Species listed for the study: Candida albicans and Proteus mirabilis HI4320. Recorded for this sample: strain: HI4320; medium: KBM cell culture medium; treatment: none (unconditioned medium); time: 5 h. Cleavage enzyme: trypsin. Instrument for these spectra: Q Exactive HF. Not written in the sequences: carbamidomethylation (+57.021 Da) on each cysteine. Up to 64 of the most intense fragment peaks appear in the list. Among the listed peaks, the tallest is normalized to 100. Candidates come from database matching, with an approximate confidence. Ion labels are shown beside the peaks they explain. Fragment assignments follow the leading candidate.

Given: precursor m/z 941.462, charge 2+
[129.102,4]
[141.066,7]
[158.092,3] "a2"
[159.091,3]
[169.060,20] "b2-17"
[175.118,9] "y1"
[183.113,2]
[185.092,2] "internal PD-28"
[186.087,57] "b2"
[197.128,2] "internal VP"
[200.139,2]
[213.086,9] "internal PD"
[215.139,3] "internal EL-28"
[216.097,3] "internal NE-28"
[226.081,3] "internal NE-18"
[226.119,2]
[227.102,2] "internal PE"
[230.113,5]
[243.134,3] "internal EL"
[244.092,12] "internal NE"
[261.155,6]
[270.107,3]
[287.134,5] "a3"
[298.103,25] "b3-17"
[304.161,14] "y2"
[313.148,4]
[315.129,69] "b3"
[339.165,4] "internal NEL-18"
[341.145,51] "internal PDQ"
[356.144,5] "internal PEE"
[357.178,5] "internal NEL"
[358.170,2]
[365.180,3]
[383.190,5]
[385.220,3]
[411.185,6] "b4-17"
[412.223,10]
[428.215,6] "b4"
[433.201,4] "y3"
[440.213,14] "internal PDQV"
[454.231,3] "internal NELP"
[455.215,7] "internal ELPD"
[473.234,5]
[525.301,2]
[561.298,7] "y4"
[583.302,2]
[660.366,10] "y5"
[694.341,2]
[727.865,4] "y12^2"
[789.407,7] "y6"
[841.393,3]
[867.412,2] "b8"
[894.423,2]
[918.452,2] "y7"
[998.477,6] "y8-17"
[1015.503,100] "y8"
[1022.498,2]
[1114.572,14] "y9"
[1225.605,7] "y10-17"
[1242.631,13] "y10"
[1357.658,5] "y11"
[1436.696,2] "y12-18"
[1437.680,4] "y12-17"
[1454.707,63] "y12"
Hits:
1) ANELPDQVPEEVKEER: 99%
Modifications: none | Molecular formula: C79H128N22O31 | Bond coverage: 14 of 15 | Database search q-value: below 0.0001 | Protein's organism: Proteus mirabilis | Observed mass: 1880.909 Da | Order taken from the database: A1-N2